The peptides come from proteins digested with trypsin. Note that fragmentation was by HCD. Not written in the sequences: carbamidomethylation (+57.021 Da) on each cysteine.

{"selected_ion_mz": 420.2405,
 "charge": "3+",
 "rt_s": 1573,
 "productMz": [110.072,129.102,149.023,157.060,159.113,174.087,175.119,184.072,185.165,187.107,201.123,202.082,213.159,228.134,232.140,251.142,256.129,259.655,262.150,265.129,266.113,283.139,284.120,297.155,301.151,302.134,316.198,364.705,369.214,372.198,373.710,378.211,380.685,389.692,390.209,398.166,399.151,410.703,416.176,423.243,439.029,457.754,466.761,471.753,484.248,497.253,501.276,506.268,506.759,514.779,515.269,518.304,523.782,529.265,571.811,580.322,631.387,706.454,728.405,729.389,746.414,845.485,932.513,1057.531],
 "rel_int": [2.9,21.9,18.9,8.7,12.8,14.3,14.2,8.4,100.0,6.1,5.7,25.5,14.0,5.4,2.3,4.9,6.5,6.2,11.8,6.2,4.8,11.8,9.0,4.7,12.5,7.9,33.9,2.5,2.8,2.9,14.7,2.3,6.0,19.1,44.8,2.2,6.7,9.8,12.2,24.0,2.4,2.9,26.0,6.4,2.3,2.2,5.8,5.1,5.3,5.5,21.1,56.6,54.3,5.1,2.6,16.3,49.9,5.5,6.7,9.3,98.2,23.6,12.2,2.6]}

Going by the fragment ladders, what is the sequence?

The precursor ion at m/z 420.2405 carries charge 3+, so its neutral mass is 1257.700 Da.

Reading the y ions from the C-terminus, with water plus a proton (19.018) as the start:
y1 175.119: +156.101 = R
y2 262.150: +87.031 = S
y3 390.209: +128.059 = Q
y4 518.304: +128.095 = K
y5 631.387: +113.083 = L/I
y6 746.414: +115.027 = D
y7 845.485: +99.071 = V
y8 932.513: +87.028 = S
Remainder from the last y ion to MH+: 326.19 = an unresolved gap

Combined: [gap 326.19]SVDLKQSR. These steps give only the mass of each gap. Mass does not tell L from I, so L stands for either.

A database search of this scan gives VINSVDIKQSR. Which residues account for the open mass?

VIN accounts for the 326.19 gap (calc. 326.195).
The peptide's calculated mass is 1257.704 Da.

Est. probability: 99%
Labelled peaks: y1 (175.119), y2 (262.150), y3 (390.209), y4 (518.304), y4^2+ (259.655), y5 (631.387), y5^2+ (316.198), y6 (746.414), y6^2+ (373.710), y7 (845.485), y7^2+ (423.243), y8 (932.513), y8^2+ (466.761), y9^2+ (523.782), y10^2+ (580.322), b2 (213.159), y3-H2O (372.198), y4-NH3 (501.276), y4-NH3^2+ (251.142), y6-H2O (728.405), y6-NH3 (729.389), y6-H2O^2+ (364.705), y8-H2O^2+ (457.754), y9-H2O^2+ (514.779), y9-NH3^2+ (515.269), y10-NH3^2+ (571.811), a2 (185.165), internal-SV-CO (159.113), internal-NS-CO (174.087), internal-NS-H2O (184.072), internal-SV (187.107), internal-NS (202.082), internal-IN (228.134), internal-NSV-H2O (283.139), internal-NSV (301.151), internal-SVD (302.134), internal-NSVD (416.176)